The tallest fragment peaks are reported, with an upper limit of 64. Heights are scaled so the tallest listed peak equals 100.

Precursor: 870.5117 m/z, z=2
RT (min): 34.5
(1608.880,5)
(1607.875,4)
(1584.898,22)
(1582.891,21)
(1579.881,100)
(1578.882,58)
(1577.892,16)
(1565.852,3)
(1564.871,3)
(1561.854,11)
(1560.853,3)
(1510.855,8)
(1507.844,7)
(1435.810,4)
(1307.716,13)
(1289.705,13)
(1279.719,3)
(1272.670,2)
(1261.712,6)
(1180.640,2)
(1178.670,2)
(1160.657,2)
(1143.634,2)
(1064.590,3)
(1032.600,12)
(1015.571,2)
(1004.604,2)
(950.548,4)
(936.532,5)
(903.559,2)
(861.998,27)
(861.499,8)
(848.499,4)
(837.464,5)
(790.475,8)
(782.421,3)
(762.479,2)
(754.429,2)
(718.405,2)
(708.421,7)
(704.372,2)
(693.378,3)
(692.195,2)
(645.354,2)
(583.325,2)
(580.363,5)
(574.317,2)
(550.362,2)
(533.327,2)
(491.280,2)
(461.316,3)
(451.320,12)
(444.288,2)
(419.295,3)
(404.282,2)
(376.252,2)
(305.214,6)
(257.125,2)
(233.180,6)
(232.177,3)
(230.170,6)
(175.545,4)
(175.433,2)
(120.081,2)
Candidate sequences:
1. [+304.2071]-RVTELEQEK[+304.2071] | 0.99
Theoretical neutral mass: 1739.0074 Da | Precursor mass error: +0.8 ppm | Intensity explained: 28% | From protein: Unconventional myosin-Va (Myo5a, Q99104) | Organism: Mus musculus | Observed mass: 1739.009 Da
Identified fragments:
ion	m/z
p-NH3++	861.998
b8	1289.705
b6	1032.600
y1	451.320
p-H2O++	861.499
b4	790.475
y3	708.421
whole tag	305.214
a8	1261.712
y4	837.464
y2	580.363
y5	950.548
b1	461.316
a4	762.479
b7	1160.657
a6	1004.604
y7	1180.640
b8-NH3	1272.670
b8++	645.354
b7-NH3	1143.634
b6-NH3	1015.571
b5	903.559

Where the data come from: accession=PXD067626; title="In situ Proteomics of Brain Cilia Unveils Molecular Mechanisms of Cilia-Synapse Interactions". organism=Mus musculus. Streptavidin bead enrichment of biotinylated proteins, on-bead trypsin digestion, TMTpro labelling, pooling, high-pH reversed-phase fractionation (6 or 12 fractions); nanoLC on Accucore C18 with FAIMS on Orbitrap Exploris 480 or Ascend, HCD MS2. Proteolytic enzyme: trypsin. The technique used to fragment the peptides was HCD.